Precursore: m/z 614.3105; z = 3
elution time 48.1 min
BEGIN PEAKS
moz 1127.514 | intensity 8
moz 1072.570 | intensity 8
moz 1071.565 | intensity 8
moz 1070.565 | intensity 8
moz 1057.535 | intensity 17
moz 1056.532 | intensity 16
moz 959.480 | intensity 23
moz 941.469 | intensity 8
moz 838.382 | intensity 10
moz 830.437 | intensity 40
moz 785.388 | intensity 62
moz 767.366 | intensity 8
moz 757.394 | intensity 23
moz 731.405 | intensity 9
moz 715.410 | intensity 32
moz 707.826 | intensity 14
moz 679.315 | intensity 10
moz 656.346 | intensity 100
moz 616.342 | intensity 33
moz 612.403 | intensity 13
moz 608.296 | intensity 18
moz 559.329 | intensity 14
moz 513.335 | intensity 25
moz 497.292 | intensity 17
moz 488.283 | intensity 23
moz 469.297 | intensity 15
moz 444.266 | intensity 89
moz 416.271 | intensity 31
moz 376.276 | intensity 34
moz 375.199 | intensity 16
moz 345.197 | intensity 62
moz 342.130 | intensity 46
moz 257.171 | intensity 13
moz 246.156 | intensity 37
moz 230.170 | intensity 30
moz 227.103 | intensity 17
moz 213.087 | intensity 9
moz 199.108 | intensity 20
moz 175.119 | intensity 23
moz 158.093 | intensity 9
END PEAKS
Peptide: (tmt)-DVPDEPEDVQIEAR (high)
Modifications: a TMT 6/10/11-plex tag on the N-terminus; Calculated monoisotopic mass: 1839.9053 Da; Precursor error: +2.4 ppm; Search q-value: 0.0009; Species: Drosophila melanogaster
Assignments: 158.093 (y1-NH3), 175.119 (y1), 199.108 (internal-EP-CO), 213.087 (internal-PD), 227.103 (internal-EP), 230.170 (intact tag), 246.156 (y2), 342.130 (internal-PDE), 345.197 (b1), 375.199 (y3), 416.271 (a2), 444.266 (b2), 488.283 (y4), 616.342 (y5), 656.346 (b4), 715.410 (y6), 757.394 (a5), 785.388 (b5), 830.437 (y7), 941.469 (y8-H2O), 959.480 (y8), 1056.532 (y9), 1057.535 (y9 iso1)

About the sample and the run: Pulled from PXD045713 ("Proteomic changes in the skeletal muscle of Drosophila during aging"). Organism of origin: Drosophila melanogaster. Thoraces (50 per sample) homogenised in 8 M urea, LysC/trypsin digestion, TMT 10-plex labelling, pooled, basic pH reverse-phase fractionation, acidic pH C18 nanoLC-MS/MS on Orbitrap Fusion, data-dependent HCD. Recorded for this sample: run type: fraction series; strain: w1118; material: thorax (skeletal muscle), male; mixed conditions: age 1 week and 8 weeks; fraction: 13. The proteins had been digested by trypsin. Instrument: Orbitrap Fusion, HCD.